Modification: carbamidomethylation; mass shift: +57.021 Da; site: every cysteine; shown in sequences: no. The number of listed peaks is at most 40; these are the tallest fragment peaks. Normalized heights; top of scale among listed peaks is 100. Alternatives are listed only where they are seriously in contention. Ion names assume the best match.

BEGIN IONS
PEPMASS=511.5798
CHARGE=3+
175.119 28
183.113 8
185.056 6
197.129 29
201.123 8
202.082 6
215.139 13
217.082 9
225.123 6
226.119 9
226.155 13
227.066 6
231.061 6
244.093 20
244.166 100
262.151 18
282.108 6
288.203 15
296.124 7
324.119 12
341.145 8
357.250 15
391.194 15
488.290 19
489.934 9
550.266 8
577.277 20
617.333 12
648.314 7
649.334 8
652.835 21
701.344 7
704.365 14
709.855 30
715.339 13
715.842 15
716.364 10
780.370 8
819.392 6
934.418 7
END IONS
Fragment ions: y2 = 244.166, y3 = 357.250, y4 = 488.290, y5 = 617.333, y6 = 704.365, y7 = 819.392, y8 = 934.418, y2-H2O = 226.155, b3-NH3 = 341.145, a2 = 202.082
What it could be:
  NDKLQDDSEMLPK (prob. 0.99)
Calculated mass: 1531.7188 Da; Error: -0.8 ppm; Share of listed intensity explained: 35%; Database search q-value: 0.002; Peptide ends: one end was not made by the enzyme; Residues whose order the peaks leave open: N1-Q5, P12-K13

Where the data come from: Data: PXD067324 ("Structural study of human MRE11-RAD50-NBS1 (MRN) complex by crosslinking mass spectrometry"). Origin (species): Homo sapiens. Conditions of this sample: material: purified recombinant MRN complex with ATM and DNA; strain: Expi293F (expression host); treatment: BS3 crosslinking with 80 bp dsDNA, ATP and ATM; extract: in-gel trypsin digest. The peptides come from proteins digested with trypsin. Run on Orbitrap Exploris 480. Processing: isotope clusters collapsed and converted to charge 1; other peaks left as measured.